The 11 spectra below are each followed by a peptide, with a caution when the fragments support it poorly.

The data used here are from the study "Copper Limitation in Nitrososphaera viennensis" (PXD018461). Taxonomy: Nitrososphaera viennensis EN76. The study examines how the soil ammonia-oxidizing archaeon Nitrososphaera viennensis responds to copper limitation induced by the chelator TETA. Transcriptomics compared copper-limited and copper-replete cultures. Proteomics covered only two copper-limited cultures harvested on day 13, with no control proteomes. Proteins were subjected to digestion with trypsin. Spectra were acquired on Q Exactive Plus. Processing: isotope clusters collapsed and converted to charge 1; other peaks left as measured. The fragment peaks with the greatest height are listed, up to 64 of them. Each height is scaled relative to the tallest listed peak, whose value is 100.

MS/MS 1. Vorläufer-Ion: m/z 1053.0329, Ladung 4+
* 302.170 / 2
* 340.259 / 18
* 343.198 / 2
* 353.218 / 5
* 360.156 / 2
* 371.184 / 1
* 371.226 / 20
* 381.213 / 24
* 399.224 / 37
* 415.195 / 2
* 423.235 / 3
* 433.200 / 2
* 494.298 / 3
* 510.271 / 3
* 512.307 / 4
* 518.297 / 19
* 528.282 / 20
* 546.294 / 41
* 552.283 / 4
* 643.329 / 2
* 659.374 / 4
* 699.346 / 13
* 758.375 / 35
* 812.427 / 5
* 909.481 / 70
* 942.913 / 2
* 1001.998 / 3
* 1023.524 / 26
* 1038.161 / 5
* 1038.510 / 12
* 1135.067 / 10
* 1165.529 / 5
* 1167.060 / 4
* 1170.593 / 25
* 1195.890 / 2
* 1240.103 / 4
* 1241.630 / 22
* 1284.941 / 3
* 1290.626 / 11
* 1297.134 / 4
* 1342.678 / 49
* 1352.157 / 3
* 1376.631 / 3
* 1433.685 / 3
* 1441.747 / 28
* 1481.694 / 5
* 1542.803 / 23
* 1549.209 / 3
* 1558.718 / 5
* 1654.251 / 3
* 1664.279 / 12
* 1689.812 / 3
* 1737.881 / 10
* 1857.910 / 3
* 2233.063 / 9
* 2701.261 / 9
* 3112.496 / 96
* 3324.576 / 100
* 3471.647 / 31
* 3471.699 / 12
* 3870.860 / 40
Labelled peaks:
- y29, 3324.576
- y27, 3112.496
- y7, 909.481
- y11, 1342.678
- internal PTSIF, 546.294
- b35-NH3, 3870.860
- internal IPTS, 399.224
- y30, 3471.647
- y12, 1441.747
- y8, 1023.524
- y9, 1170.593
- y13, 1542.803
- y10, 1241.630
- b3, 340.259
- y5, 699.346
- y34^3, 1290.626
- y19, 2233.063
- y6, 812.427
- y27^3, 1038.161
- y4, 552.283
- y21^2, 1240.103
- y17^2, 1001.998
- y3, 423.235
- internal TSI, 302.170
- internal FPD, 360.156
Proposed sequence: LIIPTSIFPDPNGHDLFVTEHEGHTVTAFNPLFETFR (prob. 99%)
Modified residues: none; Calculated mass: 4208.1007 Da; Source protein: Copper resistance protein CopC/CopD (NVIE_014310, A0A060HR63); Protein's organism: Nitrososphaera viennensis

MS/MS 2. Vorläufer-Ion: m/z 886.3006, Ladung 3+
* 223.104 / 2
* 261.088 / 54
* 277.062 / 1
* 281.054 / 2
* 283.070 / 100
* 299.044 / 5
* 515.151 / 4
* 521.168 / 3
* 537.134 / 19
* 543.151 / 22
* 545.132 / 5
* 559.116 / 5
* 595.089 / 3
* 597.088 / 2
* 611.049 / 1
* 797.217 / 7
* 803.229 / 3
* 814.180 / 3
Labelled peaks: no ion series assigned
Proposed sequence: no reliable match

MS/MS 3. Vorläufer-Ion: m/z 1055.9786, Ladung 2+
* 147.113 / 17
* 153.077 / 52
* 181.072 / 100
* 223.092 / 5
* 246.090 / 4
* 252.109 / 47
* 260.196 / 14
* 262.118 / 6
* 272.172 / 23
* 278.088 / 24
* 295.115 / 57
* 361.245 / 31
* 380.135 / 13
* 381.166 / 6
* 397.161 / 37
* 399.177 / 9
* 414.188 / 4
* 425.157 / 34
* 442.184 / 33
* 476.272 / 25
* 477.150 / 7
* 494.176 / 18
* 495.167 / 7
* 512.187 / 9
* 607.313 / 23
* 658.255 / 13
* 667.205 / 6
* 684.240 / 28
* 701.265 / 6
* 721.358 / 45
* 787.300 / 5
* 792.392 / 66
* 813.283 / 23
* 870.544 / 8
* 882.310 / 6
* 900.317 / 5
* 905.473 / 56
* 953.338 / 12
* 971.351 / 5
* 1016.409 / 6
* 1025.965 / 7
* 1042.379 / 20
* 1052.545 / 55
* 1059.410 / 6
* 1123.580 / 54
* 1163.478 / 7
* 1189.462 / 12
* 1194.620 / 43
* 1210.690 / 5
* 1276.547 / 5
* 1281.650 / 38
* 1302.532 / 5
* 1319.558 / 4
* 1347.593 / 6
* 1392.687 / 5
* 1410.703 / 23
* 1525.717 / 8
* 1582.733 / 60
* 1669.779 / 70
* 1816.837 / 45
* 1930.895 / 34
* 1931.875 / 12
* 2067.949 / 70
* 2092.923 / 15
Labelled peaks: no ion series assigned
Proposed sequence: no peptide assigned

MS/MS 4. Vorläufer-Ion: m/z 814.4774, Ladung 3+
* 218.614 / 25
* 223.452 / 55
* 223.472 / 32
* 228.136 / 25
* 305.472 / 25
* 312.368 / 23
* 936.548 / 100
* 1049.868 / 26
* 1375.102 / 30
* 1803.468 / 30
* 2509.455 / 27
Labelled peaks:
- b9, 936.548
- b2, 228.136
Proposed sequence: LNIKPIEAGIAVNFAIAEGLLFK (prob. 60%)

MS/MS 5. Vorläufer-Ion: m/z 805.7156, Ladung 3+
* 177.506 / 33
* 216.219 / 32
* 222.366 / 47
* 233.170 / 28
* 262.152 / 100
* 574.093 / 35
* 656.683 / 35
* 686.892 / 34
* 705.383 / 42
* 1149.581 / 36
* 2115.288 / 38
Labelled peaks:
- y2, 262.152
- y6, 705.383
- y10, 1149.581
Proposed sequence: ASLHGHEFHYSTVEDISKDSR (prob. 60%)

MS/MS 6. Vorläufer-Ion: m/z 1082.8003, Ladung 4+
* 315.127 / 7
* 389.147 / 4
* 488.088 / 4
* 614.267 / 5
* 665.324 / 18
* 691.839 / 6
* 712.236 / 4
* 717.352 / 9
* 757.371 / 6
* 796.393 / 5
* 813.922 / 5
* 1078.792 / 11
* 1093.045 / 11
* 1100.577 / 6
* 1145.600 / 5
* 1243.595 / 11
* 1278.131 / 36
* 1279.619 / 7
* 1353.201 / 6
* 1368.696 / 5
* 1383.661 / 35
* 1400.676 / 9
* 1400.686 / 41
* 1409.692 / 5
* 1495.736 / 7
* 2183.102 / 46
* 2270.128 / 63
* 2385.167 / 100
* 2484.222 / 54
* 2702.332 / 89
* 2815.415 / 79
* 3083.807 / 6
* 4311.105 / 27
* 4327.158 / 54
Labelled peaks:
- y20, 2385.167
- y23, 2702.332
- y24, 2815.415
- y19, 2270.128
- y21, 2484.222
- y18, 2183.102
- b13, 1400.686
- y22^2, 1278.131
- b13-NH3, 1383.661
- b12^2, 665.324
- b6, 717.352
- b14-H2O, 1495.736
- internal AQD, 315.127
- y19^3, 757.371
- b13-H2O^2, 691.839
- b15^2, 813.922
- b3, 389.147
Proposed sequence: QMESLKAQDIANAILFAVDSPHYVNVNEIMLRPTSQER (prob. 90%)
Modified residues: none; Calculated mass: 4327.1729 Da; Source protein: Putative oxidoreductase, short chain dehydrogenase/reductase family (NVIE_018500, A0A060HKU4); Protein's organism: Nitrososphaera viennensis

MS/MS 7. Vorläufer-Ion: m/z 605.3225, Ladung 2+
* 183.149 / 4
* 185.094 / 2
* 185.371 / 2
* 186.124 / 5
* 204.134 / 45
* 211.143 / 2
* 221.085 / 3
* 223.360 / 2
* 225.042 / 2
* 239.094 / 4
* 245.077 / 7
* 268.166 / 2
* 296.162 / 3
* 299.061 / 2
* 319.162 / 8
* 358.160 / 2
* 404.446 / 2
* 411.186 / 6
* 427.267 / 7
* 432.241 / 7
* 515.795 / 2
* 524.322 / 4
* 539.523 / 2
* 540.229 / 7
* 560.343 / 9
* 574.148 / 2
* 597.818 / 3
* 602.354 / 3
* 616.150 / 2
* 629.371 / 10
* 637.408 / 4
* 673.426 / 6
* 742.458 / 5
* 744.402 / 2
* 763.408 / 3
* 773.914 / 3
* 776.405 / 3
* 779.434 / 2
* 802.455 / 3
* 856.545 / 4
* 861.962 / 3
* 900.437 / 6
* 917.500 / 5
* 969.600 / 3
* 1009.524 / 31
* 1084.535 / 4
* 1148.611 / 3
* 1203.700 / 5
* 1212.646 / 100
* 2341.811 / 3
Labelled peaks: no ion series assigned
Proposed sequence: unknown

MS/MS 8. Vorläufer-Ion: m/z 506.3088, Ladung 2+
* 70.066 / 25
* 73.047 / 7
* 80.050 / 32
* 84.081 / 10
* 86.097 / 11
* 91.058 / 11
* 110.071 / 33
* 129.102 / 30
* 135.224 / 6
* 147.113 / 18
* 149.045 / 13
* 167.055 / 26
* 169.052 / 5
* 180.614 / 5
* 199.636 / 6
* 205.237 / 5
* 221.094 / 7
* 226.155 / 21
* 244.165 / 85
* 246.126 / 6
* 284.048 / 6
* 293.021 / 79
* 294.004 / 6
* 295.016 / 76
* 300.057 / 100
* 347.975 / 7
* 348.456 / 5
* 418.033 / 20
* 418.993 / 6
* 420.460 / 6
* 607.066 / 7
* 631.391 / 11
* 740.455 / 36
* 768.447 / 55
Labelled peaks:
- y2, 244.165
- b6, 768.447
- a6, 740.455
- immonium H, 110.071
- y1-H2O, 129.102
- immonium P, 70.066
- y2-H2O, 226.155
- y1, 147.113
- b5, 631.391
- immonium L/I, 86.097
- immonium K-NH3, 84.081
Proposed sequence: RITFIHPK (prob. 65%)

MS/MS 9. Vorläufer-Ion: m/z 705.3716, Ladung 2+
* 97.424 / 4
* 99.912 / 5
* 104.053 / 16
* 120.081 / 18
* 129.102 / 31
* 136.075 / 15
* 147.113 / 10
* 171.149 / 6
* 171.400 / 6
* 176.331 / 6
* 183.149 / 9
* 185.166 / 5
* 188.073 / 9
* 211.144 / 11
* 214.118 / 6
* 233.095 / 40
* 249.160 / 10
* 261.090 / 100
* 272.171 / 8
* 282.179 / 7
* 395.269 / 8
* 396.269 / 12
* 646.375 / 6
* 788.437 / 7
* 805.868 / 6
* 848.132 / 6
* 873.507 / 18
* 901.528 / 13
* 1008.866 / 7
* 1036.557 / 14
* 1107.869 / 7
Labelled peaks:
- b2, 261.090
- a2, 233.095
- y1-H2O, 129.102
- y8, 873.507
- immonium M, 104.053
- immonium Y, 136.075
- y9, 1036.557
- y1, 147.113
Proposed sequence: MEIYNDILSAIK (prob. 85%)
Modified residues: none; Calculated mass: 1408.7272 Da; Source protein: ArnR1-like winged helix-turn-helix domain-containing protein (NVIE_014500, A0A060HQ65); Protein's organism: Nitrososphaera viennensis

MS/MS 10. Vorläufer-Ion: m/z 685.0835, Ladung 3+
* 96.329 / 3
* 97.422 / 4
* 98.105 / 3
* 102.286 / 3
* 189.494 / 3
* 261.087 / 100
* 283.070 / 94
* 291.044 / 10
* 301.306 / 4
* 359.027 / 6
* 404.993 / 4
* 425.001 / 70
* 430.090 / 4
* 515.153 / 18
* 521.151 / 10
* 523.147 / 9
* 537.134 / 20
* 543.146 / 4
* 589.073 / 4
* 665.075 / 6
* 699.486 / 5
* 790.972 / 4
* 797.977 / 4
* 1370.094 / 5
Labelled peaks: no ion series assigned
Proposed sequence: unknown

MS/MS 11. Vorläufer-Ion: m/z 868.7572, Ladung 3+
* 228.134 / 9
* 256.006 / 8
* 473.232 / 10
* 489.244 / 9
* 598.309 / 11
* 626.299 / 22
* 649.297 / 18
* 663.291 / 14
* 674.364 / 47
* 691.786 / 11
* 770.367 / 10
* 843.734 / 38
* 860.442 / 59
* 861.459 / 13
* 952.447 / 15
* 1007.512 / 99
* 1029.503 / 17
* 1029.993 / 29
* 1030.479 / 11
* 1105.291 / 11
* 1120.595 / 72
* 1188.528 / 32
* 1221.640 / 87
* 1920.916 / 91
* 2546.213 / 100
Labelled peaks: no ion series assigned
Proposed sequence: no peptide assigned